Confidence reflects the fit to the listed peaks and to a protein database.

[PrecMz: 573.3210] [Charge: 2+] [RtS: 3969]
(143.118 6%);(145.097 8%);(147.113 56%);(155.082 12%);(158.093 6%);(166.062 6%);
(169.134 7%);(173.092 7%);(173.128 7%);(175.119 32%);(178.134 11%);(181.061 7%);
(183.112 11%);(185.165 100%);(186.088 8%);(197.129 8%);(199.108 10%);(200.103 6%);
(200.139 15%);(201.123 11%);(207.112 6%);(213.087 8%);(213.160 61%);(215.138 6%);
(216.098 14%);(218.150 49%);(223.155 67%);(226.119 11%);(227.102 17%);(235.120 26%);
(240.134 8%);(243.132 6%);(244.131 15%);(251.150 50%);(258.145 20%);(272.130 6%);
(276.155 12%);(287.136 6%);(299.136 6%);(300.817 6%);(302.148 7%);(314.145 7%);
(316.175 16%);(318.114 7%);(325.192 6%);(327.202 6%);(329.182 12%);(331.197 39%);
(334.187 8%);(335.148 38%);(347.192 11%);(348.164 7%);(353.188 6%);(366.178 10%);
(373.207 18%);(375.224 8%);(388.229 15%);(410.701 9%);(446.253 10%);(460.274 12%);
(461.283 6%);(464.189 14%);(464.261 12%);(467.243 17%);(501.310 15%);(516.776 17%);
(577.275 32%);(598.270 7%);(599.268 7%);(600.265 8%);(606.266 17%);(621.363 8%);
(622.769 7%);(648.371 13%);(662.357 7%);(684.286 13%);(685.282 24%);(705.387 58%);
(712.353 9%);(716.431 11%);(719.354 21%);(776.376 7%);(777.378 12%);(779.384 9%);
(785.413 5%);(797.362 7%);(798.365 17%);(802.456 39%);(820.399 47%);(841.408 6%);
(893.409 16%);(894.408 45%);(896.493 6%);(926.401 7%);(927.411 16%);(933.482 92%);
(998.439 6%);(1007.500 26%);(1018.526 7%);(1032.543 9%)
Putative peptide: IVLDKLEC[+57.0215]R
Match probability: 99%
PTMs: carbamidomethylation on C8 | Theoretical neutral mass: 1144.6274 Da | Mass error: +0.0 ppm | Backbone bonds with an ion: 8 of 8 | Precursor neutral mass: 1144.627 Da | Stretches of unproven order: none
Matched peaks:
* 158.093 = y1-NH3
* 175.119 = y1
* 185.165 = a2
* 213.160 = b2
* 335.148 = y2
* 353.188 = y5^2
* 410.701 = y6^2
* 464.189 = y3
* 467.243 = y7^2
* 516.776 = y8^2
* 577.275 = y4
* 820.399 = y6
* 933.482 = y7
* 1032.543 = y8
Probably co-isolated: HLDMADLEAK/2 at m/z 571.78, with y1 147.113, y2 218.150, b2 251.150, y3 347.192, b3 366.178, y4 460.274, y7 777.378

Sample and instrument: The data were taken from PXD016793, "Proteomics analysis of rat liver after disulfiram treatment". Organism of origin: Rattus norvegicus. Recorded for this sample: strain: Sprague-Dawley; material: liver; treatment: none (standard diet alone); dose: 0 mg/kg body weight; medium: standard diet; time: 12 weeks. Digestion protease: trypsin. Fragmentation: HCD; instrument: Q Exactive.